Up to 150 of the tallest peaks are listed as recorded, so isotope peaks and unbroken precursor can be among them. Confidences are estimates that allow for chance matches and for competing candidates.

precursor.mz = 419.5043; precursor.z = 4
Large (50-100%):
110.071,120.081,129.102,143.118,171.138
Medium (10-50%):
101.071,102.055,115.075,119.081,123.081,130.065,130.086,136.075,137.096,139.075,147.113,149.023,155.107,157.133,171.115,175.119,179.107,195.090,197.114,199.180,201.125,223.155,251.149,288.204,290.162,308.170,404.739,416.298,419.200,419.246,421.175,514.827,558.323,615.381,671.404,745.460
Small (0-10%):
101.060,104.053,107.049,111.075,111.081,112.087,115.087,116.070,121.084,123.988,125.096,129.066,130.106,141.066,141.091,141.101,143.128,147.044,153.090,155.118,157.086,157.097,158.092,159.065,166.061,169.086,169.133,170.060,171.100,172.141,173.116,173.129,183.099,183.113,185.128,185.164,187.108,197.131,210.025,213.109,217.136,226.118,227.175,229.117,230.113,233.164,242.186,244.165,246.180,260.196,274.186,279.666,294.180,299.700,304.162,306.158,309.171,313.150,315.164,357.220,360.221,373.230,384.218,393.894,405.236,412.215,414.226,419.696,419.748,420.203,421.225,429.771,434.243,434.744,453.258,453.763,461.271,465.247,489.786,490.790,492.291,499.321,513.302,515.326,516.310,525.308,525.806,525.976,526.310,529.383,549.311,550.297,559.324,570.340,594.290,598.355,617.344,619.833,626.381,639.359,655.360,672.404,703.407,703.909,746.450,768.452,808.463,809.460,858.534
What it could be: {"VGIKDIAGIHLPTNVK": "confident"}
Elemental formula: C76H131N21O21
Monoisotopic mass: 1673.9828 Da
Bond coverage: 14 of 15
Source protein: Protein arginine N-methyltransferase 9 (PRMT9, Q6P2P2)
Species: Homo sapiens
Precursor neutral mass: 1673.988 Da
Order taken from the database: G8-I9
Fragment annotation:
mz,ion
110.071,imm. H
111.075,imm. H isotope
129.102,a2+
130.086,y1-NH3+
130.106,a2+ isotope
147.113,y1+
157.097,b2+
242.186,a3+
246.180,y2+
279.666,y5++
308.170,internal-GIH
309.171,internal-GIH isotope
313.150,internal-PTN
315.164,internal-TNV
360.221,y3+
373.230,b11+++
404.739,y7++
405.236,y7++ isotope
461.271,y4+
489.786,y9++
513.302,b5+
516.310,y10-H2O++
525.308,y10++
525.806,y10++ isotope
525.976,y15+++
526.310,y15+++ isotope
558.323,y5+
559.324,y5+ isotope
626.381,b6+
639.359,y12++
671.404,y6+
672.404,y6+ isotope
703.407,y13++
703.909,y13++ isotope
808.463,y7+
809.460,y7+ isotope

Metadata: In terms of species, the sample is from Homo sapiens. The sample: strain: primary erythroid progenitor (CFU-E) cells; material: whole cell lysate; clinical group: healthy donor; treatment: unstimulated, growth factor deprived; method: label-free LC-MS/MS, Q Exactive. Protein cleavage by trypsin. Precursor fragmentation: HCD.